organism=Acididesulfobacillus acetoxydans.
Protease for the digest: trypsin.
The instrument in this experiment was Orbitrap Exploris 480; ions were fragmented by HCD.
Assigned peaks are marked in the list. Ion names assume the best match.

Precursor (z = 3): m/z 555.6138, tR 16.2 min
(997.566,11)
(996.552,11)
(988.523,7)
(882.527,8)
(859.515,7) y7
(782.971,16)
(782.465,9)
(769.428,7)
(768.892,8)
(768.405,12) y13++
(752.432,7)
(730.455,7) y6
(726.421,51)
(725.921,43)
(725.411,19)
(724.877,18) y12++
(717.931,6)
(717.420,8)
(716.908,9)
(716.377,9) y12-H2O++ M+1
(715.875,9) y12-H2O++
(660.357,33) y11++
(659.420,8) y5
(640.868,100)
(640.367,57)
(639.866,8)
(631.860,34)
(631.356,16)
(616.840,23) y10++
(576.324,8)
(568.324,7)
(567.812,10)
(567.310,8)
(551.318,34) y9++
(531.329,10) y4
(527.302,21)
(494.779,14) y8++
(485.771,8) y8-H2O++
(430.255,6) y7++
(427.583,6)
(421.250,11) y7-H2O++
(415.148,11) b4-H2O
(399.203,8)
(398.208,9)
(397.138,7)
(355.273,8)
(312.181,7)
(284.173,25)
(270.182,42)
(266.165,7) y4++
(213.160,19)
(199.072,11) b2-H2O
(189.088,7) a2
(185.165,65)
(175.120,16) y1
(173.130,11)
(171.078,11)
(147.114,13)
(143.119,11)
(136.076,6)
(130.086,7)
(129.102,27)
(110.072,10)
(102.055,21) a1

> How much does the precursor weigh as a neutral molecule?
With 1.00728 as the proton mass, (m/z − 1.00728) × 3 = 1663.820 Da.

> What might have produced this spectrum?
ESESMLEEAKEKVR (99%)

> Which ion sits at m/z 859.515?
The ion y7 accounts for m/z 859.515: the last 7 residues (EAKEKVR), charge 1+.

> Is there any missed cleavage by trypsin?
2 altogether: after K10 and K12.

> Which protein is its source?
Ribonuclease J (rnj, A0A8S0W4M4), residues 494 to 507.

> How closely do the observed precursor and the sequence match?
By calculation the m/z is 555.6102, which means an error of +6.5 ppm.